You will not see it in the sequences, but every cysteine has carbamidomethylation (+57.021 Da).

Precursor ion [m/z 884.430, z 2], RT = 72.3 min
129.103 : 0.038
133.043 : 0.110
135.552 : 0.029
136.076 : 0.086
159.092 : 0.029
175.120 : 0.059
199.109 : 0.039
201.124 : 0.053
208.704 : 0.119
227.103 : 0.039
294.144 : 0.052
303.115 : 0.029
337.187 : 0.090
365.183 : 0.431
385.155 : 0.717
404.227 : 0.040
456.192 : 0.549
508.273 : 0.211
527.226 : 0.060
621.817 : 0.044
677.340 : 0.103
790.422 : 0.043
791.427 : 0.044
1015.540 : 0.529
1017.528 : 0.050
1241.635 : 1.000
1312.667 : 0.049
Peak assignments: {"y1 +R": 175.120, "y3 +QT": 404.227, "y5 +CL": 677.340, "y6 +L": 790.422, "y8 +PQ": 1015.540, "y8^2": 508.273, "y10 +PE": 1241.635, "y11 +A": 1312.667, "b3 +[Gln->pyro-Glu]-QLC": 385.155, "b4 +A": 456.192, "b5 +A": 527.226, "int PE-CO": 199.109, "int PE": 227.103, "int CAA": 303.115, "imm C(cam)": 133.043, "y6 13C": 791.427}
Leading candidate: [Gln->pyro-Glu]-QLCAAPEPQLCLQTR 99%
PTMs: cyclisation to pyroglutamate on the N-terminus | Molecular formula: C74H122N22O24S2 | Theoretical neutral mass: 1766.8444 Da | Bonds covered: 8 of 14 | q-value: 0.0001 | Protein match: PIH1 domain-containing protein 2 (PIH1D2, Q8WWB5) | Measured neutral mass: 1766.845 Da | Order not shown by the fragments: Q1-C3, P6-E7, P8-Q9, C11-L12, Q13-T14

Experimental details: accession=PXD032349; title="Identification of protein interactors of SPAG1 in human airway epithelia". The sample was taken from Homo sapiens. Enzymatic digestion was performed using trypsin. Instrument: Q Exactive HF; fragmentation: HCD.